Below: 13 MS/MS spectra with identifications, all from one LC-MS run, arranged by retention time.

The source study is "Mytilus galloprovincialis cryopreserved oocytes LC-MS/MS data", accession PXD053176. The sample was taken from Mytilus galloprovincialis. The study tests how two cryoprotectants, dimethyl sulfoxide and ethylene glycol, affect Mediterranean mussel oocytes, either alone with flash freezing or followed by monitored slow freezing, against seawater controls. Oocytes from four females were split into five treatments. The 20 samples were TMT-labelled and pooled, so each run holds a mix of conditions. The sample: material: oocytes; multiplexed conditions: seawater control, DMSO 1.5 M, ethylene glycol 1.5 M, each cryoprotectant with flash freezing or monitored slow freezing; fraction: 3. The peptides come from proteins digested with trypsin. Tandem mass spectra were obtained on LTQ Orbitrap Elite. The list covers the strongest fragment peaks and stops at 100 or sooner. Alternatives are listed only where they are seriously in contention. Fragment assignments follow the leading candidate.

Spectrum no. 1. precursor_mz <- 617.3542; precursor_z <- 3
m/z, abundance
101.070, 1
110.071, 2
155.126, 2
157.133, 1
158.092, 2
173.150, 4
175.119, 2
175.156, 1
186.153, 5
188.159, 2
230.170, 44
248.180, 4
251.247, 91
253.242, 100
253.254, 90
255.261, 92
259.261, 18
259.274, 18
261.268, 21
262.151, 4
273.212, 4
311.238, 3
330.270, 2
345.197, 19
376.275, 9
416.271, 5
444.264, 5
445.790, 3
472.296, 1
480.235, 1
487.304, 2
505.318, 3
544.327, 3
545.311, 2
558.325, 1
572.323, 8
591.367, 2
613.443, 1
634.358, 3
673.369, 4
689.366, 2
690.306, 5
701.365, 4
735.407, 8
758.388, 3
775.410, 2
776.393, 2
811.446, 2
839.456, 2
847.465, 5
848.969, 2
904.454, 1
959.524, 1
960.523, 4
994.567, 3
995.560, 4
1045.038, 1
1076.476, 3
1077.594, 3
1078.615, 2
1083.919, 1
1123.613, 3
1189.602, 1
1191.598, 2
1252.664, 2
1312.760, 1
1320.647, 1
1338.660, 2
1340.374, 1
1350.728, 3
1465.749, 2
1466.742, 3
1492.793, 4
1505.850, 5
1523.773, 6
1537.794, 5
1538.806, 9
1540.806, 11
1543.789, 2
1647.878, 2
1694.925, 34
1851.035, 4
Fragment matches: 376.275 is y1, 505.318 is y2, 634.358 is y3, 735.407 is y4, 1505.850 is y9, 345.197 is b1, 444.264 is b2, 572.323 is b3, 701.365 is b4, 758.388 is b5, 558.325 is b6^2, 673.369 is b8^2, 487.304 is y2-H2O, 416.271 is a2, 544.327 is a3, 101.070 is imm(Q), 230.170 is intact tag
Interpretation: (+229.16)-DVQEGK(+229.16)TEEK(+229.16) (confidence 0.90)
Explained intensity: 17%
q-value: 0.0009

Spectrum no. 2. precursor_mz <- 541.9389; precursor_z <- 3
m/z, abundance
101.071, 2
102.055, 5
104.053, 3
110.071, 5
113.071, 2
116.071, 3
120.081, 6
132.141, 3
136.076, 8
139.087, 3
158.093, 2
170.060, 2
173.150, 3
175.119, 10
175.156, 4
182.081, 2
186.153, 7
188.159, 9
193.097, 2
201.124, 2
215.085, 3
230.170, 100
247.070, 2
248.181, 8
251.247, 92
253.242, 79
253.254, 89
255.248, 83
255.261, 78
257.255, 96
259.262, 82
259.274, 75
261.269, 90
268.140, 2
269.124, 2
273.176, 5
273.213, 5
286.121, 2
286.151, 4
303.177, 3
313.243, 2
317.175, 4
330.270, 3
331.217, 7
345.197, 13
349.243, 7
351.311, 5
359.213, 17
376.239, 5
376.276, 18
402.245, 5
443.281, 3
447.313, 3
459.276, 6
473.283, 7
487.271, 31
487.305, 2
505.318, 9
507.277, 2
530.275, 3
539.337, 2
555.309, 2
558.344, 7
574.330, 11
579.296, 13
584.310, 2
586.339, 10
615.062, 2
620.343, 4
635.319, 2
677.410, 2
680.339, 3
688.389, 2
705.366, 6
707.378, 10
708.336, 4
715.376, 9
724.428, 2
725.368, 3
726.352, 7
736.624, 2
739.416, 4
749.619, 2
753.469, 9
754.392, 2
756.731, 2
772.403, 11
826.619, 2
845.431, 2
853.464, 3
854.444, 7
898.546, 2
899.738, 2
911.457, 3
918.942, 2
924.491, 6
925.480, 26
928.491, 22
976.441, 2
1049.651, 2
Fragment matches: 175.119 is y1, 303.177 is y2, 402.245 is y3, 473.283 is y4, 574.330 is y5, 705.366 is y6, 359.213 is b1, 487.271 is b2, 586.339 is b3, 715.376 is b4, 772.403 is b5, 158.093 is y1-NH3, 286.151 is y2-NH3, 845.431 is y8-CH4SO, 754.392 is b5-H2O, 331.217 is a1, 459.276 is a2, 558.344 is a3, 101.071 is imm(Q), 102.055 is imm(E), 104.053 is imm(M), 230.170 is intact tag
Interpretation: (+229.16)-EQVEGM(+15.99)MTAVQR (confidence 0.85)
Explained intensity: 19%
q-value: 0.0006

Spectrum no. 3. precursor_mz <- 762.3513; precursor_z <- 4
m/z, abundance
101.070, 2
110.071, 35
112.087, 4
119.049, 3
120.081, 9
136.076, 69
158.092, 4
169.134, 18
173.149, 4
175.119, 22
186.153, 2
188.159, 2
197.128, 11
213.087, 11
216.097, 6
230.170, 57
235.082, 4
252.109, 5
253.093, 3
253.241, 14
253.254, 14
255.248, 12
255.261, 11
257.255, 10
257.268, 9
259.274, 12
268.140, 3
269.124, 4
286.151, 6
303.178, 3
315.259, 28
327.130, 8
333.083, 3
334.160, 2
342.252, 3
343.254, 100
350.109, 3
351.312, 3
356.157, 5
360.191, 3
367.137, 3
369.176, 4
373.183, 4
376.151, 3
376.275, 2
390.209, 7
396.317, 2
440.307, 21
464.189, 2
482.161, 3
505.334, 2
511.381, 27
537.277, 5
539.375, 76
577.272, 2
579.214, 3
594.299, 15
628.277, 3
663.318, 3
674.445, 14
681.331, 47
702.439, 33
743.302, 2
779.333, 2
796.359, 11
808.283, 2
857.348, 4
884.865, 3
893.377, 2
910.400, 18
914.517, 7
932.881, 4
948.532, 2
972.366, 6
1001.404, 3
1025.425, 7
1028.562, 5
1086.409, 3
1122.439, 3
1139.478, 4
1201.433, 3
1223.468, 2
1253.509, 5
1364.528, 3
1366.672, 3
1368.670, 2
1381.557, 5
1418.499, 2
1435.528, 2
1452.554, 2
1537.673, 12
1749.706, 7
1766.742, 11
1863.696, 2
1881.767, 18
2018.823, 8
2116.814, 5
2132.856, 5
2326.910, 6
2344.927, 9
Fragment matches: 175.119 is y1, 303.178 is y2, 390.209 is y3, 537.277 is y4, 594.299 is y5, 681.331 is y6, 796.359 is y7, 910.400 is y8, 1025.425 is y9, 1139.478 is y10, 1253.509 is y11, 1537.673 is y13, 1766.742 is y15, 1881.767 is y16, 2018.823 is y17, 2132.856 is y18, 343.254 is b1, 440.307 is b2, 539.375 is b3, 702.439 is b4, 914.517 is b6, 1028.562 is b7, 158.092 is y1-NH3, 286.151 is y2-NH3, 373.183 is y3-NH3, 577.272 is y5-NH3, 663.318 is y6-H2O, 779.333 is y7-NH3, 893.377 is y8-NH3, 1122.439 is y10-NH3, 1749.706 is y15-NH3, 932.881 is y16-NH3^2, 1001.404 is y17-NH3^2, 315.259 is a1, 511.381 is a3, 674.445 is a4, 169.134 is internal-PV-CO, 197.128 is internal-PV, 213.087 is internal-PD, 216.097 is internal-SQ, 252.109 is internal-NH, 253.093 is internal-HD, 327.130 is internal-PDN, 360.191 is internal-PVY, 367.137 is internal-DNH, 376.151 is internal-YPD, 464.189 is internal-PDNH, 482.161 is internal-DNHD, 579.214 is internal-PDNHD, 101.070 is imm(Q), 110.071 is imm(H), 112.087 is imm(R-NH3), 120.081 is imm(F), 136.076 is imm(Y), 230.170 is intact tag
Interpretation: (+229.16)-LPVYPDNHDNDRQNNDNDSGFSQR (confidence 0.99)
Explained intensity: 80%
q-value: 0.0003

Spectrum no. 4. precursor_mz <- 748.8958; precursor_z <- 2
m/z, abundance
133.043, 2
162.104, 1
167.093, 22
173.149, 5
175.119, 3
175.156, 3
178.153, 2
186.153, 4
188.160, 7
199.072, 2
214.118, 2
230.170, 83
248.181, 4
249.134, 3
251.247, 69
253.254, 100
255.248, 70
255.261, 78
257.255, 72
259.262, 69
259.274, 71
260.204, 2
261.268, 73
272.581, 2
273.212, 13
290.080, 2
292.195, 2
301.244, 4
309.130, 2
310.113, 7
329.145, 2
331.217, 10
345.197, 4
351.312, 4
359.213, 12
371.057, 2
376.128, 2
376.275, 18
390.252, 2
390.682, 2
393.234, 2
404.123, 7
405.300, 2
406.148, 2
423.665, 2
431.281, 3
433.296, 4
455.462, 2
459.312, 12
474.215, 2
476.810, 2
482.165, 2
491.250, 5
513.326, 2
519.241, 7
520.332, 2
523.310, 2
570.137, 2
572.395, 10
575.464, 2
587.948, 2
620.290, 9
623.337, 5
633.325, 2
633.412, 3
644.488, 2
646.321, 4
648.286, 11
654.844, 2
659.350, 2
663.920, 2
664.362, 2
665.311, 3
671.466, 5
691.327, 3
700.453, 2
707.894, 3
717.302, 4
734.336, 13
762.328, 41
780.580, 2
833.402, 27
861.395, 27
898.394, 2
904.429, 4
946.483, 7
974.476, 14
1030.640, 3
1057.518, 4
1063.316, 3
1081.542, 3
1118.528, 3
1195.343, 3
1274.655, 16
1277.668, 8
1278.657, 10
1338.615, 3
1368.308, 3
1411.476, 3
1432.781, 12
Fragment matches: 376.275 is y1, 523.310 is y2, 359.213 is b1, 519.241 is b2, 648.286 is b3, 762.328 is b4, 861.395 is b5, 974.476 is b6, 459.312 is y2-CH4SO, 572.395 is y3-CH4SO, 671.466 is y4-CH4SO, 1057.518 is b7-CH4SO, 331.217 is a1, 491.250 is a2, 620.290 is a3, 734.336 is a4, 833.402 is a5, 946.483 is a6, 133.043 is imm(C(cam)), 230.170 is intact tag
Interpretation: (+229.16)-EC(+57.02)ENVLM(+15.99)K(+229.16) (confidence 0.90)
Explained intensity: 27%
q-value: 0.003

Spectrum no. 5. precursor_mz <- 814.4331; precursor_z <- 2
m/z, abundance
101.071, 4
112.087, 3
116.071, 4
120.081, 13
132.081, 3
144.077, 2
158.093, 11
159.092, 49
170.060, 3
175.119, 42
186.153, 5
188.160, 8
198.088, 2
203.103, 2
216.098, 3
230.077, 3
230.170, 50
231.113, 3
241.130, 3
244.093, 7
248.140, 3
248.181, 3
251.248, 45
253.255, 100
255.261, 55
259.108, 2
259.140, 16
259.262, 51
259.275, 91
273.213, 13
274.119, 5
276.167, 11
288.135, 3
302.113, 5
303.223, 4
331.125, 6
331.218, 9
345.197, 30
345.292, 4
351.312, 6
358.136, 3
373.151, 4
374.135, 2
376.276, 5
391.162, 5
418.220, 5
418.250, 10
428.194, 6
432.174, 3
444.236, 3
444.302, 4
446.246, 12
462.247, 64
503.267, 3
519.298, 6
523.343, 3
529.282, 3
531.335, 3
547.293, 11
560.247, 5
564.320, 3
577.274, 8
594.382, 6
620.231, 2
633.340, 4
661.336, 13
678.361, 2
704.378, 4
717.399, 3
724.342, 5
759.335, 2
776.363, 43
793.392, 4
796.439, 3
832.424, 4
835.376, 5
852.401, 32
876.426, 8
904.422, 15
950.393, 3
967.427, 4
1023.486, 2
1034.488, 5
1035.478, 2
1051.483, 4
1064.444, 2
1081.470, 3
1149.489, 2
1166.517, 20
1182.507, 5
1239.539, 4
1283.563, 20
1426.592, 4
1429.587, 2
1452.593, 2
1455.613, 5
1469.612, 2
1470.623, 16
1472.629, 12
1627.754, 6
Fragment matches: 376.276 is y1, 523.343 is y2, 594.382 is y3, 796.439 is y5, 331.218 is b1, 444.302 is b2, 531.335 is b3, 717.399 is b5, 832.424 is b6, 1034.488 is b8, 303.223 is a1, 120.081 is imm(F), 230.170 is intact tag
Interpretation: (+229.16)-TLSADDSDAFK(+229.16) (confidence 0.90)
Explained intensity: 10%
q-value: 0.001
Apparently also in the isolation window: (+229.16)-DTTNDQFDWTR, charge 2, m/z 814.38; its peaks: 175.119 is y1, 276.167 is y2, 446.246 is b2, 462.247 is y3, 547.293 is b3, 577.274 is y4, 661.336 is b4, 724.342 is y5, 776.363 is b5, 852.401 is y6, 904.422 is b6, 967.427 is y7, 1051.483 is b7, 1081.470 is y8, 1166.517 is b8, 1283.563 is y10

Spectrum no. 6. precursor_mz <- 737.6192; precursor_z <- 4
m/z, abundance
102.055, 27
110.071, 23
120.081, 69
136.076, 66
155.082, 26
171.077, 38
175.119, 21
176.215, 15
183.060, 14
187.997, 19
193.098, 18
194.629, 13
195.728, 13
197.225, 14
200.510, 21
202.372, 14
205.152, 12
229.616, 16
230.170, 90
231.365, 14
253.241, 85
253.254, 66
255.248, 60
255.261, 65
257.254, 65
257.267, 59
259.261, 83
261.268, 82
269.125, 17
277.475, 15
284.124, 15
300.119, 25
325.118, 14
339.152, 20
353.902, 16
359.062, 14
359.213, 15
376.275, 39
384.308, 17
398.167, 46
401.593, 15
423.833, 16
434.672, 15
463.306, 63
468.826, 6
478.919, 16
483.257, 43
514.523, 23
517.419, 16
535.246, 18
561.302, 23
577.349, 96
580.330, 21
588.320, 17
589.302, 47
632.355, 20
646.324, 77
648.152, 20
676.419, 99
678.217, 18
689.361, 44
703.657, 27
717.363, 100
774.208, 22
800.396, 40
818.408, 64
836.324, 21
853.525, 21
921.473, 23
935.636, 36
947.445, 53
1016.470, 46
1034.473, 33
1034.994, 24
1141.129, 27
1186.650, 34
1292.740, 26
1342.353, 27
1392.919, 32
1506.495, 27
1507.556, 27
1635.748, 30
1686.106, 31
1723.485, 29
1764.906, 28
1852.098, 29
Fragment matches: 376.275 is y1, 463.306 is y2, 577.349 is y3, 676.419 is y4, 1186.650 is y10, 359.213 is b1, 589.302 is b3, 646.324 is b4, 717.363 is b5, 818.408 is b6, 947.445 is b7, 1034.473 is b8, 800.396 is b6-H2O, 1016.470 is b8-H2O, 561.302 is a3, 689.361 is a5, 284.124 is internal-PGE, 398.167 is internal-PGEGG, 102.055 is imm(E), 120.081 is imm(F), 136.076 is imm(Y), 230.170 is intact tag
Interpretation: (+229.16)-ETEGATESTFGYTSAPGEGGIVNSK(+229.16) (confidence 0.99)
Explained intensity: 40%
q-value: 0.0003

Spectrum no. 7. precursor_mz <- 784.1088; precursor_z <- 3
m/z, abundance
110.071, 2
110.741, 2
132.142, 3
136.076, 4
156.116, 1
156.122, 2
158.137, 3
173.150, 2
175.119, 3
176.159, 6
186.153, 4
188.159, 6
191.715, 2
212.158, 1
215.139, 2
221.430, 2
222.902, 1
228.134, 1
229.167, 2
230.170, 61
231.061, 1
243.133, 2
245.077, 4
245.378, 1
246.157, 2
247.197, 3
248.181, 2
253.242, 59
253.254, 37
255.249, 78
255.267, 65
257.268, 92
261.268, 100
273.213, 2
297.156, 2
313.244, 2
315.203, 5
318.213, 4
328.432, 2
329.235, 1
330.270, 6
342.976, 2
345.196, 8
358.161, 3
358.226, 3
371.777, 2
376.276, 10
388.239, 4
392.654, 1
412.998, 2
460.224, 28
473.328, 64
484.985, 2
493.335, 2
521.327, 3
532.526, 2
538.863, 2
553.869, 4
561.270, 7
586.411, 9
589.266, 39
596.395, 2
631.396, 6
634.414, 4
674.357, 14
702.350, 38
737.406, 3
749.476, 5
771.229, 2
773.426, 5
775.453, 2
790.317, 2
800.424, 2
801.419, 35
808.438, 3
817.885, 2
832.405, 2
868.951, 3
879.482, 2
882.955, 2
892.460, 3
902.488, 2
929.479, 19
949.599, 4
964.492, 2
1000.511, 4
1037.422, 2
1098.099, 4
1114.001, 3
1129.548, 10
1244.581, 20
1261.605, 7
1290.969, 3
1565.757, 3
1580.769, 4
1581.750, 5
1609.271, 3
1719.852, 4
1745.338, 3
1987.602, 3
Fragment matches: 376.276 is y1, 473.328 is y2, 586.411 is y3, 749.476 is y4, 553.869 is y5^2, 775.453 is y9^2, 345.196 is b1, 460.224 is b2, 589.266 is b3, 702.350 is b4, 801.419 is b5, 929.479 is b6, 1000.511 is b7, 1129.548 is b8, 1244.581 is b9, 882.955 is b11^2, 561.270 is a3, 674.357 is a4, 773.426 is a5, 358.161 is internal-DEL, 634.414 is internal-K(+229.16)YL, 136.076 is imm(Y), 230.170 is intact tag
Interpretation: (+229.16)-DDELVQAEDK(+229.16)YLPK(+229.16) (confidence 0.99)
Explained intensity: 39%
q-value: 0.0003

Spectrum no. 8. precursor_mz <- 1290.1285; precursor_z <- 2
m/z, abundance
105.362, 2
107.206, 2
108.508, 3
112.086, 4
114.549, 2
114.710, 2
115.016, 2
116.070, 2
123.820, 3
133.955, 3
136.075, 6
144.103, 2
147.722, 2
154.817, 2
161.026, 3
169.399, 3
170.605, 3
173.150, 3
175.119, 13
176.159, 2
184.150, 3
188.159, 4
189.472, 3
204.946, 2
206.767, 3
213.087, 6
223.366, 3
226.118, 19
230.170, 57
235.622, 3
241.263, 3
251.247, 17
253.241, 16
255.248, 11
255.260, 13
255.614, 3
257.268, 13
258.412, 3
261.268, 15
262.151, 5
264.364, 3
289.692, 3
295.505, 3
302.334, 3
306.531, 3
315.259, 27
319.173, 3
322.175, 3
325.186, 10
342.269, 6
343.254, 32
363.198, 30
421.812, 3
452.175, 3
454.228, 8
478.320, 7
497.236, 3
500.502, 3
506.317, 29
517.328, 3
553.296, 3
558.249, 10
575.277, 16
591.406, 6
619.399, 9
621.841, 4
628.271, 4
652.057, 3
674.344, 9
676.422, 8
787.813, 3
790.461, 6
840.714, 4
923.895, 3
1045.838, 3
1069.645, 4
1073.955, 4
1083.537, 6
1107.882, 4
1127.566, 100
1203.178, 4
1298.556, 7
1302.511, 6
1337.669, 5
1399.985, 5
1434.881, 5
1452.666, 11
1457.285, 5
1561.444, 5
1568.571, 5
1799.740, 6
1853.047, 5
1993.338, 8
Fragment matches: 175.119 is y1, 262.151 is y2, 363.198 is y3, 575.277 is y5, 674.344 is y6, 1127.566 is y10, 343.254 is b1, 506.317 is b2, 619.399 is b3, 676.422 is b4, 790.461 is b5, 1337.669 is b10, 558.249 is y5-NH3, 315.259 is a1, 478.320 is a2, 591.406 is a3, 213.087 is internal-DP, 226.118 is internal-PQ, 325.186 is internal-PQV, 454.228 is internal-PQVE, 553.296 is internal-PQVEV, 112.086 is imm(R-NH3), 136.075 is imm(Y), 230.170 is intact tag
Interpretation: (+229.16)-IYLGNTEEMGDPQVEVPDTSR (confidence 0.99)
Explained intensity: 58%
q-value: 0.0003

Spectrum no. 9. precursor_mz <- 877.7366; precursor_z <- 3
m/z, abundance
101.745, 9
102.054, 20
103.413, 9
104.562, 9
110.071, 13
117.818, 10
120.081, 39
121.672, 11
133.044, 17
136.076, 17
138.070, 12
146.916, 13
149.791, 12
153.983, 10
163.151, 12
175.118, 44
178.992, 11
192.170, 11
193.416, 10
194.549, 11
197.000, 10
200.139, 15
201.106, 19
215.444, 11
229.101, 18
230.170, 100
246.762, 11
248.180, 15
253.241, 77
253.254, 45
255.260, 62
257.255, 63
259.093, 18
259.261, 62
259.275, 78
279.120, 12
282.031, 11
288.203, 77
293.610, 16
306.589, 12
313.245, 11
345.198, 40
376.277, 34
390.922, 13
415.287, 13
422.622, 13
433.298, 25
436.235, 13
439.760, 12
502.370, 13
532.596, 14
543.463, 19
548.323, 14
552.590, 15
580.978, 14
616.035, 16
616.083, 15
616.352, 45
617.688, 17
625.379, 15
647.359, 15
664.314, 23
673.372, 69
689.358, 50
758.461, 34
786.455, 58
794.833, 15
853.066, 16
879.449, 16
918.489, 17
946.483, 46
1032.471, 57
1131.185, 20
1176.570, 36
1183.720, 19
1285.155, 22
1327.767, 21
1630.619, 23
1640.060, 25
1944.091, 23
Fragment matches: 175.118 is y1, 288.203 is y2, 689.358 is y7, 1032.471 is y10, 616.352 is b4, 673.372 is b5, 786.455 is b6, 946.483 is b7, 1176.570 is b9, 758.461 is a6, 918.489 is a7, 102.054 is imm(E), 120.081 is imm(F), 133.044 is imm(C(cam)), 230.170 is intact tag
Interpretation: (+229.16)-LGSEGLC(+57.02)TEEM(+15.99)FPMDGAGTDLR (confidence 0.90)
Explained intensity: 35%
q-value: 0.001

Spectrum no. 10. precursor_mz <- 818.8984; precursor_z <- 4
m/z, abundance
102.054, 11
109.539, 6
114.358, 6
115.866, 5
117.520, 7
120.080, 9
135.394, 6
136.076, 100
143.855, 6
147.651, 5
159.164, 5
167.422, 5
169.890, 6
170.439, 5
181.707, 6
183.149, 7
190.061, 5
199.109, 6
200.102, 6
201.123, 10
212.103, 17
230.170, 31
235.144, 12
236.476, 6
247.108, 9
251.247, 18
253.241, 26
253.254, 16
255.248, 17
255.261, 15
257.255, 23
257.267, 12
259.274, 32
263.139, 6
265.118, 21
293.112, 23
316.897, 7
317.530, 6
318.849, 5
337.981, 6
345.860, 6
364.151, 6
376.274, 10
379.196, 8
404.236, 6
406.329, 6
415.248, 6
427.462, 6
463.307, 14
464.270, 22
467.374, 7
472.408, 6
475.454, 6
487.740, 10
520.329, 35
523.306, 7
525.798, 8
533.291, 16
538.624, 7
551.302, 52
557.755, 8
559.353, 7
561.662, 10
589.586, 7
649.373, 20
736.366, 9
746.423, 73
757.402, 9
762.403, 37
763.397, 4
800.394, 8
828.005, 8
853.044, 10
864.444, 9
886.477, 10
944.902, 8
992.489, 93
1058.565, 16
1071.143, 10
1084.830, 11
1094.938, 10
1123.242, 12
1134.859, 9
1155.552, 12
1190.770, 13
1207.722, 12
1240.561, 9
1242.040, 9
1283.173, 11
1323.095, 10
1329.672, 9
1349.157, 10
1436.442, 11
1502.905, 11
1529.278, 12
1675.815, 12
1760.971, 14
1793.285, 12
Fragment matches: 376.274 is y1, 463.307 is y2, 520.329 is y3, 649.373 is y4, 746.423 is y5, 464.270 is b2, 551.302 is b3, 762.403 is b5, 992.489 is b7, 1155.552 is b8, 886.477 is y7-CH4SO, 1058.565 is y9-CH4SO, 533.291 is b3-H2O, 523.306 is a3, 364.151 is internal-YEA, 102.054 is imm(E), 136.076 is imm(Y), 230.170 is intact tag
Interpretation: (+229.16)-AYSPNTEYVYEYEAQLATGM(+15.99)PEGSK(+229.16) (confidence 0.90)
Explained intensity: 42%
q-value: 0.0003

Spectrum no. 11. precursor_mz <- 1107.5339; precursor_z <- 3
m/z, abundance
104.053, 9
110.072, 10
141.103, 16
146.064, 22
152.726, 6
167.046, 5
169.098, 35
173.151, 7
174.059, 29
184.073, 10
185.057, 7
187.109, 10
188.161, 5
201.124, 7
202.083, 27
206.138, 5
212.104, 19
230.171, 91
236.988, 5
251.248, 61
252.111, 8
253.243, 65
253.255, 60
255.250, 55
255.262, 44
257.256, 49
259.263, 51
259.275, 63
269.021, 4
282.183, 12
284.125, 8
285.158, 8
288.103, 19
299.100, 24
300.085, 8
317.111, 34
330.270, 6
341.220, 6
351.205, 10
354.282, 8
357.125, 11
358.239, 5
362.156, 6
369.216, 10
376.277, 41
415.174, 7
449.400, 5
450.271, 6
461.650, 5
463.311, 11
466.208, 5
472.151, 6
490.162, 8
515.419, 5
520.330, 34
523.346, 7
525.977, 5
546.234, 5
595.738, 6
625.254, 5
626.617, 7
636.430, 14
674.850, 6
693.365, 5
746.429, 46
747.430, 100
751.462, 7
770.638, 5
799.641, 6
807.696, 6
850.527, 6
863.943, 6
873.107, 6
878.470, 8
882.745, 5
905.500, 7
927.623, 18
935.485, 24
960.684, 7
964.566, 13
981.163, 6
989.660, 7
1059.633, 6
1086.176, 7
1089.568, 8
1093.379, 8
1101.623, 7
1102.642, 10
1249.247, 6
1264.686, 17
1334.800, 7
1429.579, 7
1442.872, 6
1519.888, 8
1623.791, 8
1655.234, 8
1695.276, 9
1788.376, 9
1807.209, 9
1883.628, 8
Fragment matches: 376.277 is y1, 523.346 is y2, 636.430 is y3, 751.462 is y4, 850.527 is y5, 964.566 is y6, 1101.623 is y7, 1264.686 is y8, 174.059 is b1, 288.103 is b2, 490.162 is b4, 357.125 is b3-H2O, 472.151 is b4-H2O, 146.064 is a1, 104.053 is imm(M), 110.072 is imm(H), 230.171 is intact tag
Interpretation: (+42.01)-MNSDIPAISVEDYEAQNHYHNVDLFK(+229.16) (confidence 0.90)
Explained intensity: 20%
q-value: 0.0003

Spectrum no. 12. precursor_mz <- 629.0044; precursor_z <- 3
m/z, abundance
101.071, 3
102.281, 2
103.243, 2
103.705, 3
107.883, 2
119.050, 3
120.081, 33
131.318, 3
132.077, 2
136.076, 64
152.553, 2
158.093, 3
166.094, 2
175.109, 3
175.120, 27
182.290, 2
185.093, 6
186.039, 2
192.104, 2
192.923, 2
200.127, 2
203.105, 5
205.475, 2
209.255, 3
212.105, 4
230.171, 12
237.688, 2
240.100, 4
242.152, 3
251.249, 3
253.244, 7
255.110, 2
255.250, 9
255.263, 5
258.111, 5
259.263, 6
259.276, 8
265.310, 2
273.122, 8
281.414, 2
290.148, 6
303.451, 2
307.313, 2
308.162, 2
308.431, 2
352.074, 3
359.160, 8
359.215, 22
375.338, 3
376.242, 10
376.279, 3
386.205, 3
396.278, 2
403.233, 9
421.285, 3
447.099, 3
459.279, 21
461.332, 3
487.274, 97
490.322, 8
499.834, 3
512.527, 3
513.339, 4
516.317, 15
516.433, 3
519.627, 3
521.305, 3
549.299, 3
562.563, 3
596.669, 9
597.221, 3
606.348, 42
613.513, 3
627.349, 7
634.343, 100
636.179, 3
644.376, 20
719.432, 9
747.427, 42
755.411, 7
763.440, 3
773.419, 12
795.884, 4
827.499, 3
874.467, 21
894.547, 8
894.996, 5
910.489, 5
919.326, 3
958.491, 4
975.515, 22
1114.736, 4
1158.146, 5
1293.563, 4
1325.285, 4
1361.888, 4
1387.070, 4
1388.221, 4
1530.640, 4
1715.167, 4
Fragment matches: 175.120 is y1, 290.148 is y2, 403.233 is y3, 516.317 is y4, 644.376 is y5, 773.419 is y6, 874.467 is y7, 975.515 is y8, 359.215 is b1, 487.274 is b2, 634.343 is b3, 747.427 is b4, 910.489 is b5, 158.093 is y1-NH3, 273.122 is y2-NH3, 386.205 is y3-NH3, 627.349 is y5-NH3, 755.411 is y6-H2O, 958.491 is y8-NH3, 459.279 is a2, 606.348 is a3, 719.432 is a4, 175.109 is internal-TT-CO, 185.093 is internal-TT-H2O, 203.105 is internal-TT, 240.100 is internal-EQ-H2O, 242.152 is internal-QL, 258.111 is internal-EQ, 359.160 is internal-TEQ, 101.071 is imm(Q), 120.081 is imm(F), 136.076 is imm(Y), 230.171 is intact tag
Interpretation: (+229.16)-EQFLYTTEQLLDR (confidence 0.99)
Explained intensity: 73%
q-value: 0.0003

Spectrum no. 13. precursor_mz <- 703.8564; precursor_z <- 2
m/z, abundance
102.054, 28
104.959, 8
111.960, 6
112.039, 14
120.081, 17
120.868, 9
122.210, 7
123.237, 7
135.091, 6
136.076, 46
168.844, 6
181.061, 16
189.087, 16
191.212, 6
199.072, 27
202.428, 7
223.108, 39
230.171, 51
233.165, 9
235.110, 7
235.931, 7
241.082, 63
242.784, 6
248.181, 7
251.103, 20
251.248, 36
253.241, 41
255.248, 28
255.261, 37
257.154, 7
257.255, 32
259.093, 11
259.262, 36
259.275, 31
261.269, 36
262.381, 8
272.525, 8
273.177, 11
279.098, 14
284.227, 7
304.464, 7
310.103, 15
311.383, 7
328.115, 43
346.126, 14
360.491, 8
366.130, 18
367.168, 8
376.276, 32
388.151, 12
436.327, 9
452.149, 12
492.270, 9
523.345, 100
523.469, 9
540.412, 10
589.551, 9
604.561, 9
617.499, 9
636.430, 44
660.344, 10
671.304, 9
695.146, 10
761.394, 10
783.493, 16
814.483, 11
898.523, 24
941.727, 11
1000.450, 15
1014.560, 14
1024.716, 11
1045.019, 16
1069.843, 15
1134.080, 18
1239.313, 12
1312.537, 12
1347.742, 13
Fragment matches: 376.276 is y1, 523.345 is y2, 636.430 is y3, 783.493 is y4, 898.523 is y5, 259.093 is b2, 346.126 is b3, 241.082 is b2-H2O, 328.115 is b3-H2O, 102.054 is a1, 366.130 is internal-SYD, 120.081 is imm(F), 136.076 is imm(Y), 230.171 is intact tag
Interpretation: (+42.01)-SESYDFLFK(+229.16) (confidence 0.99)
Explained intensity: 37%
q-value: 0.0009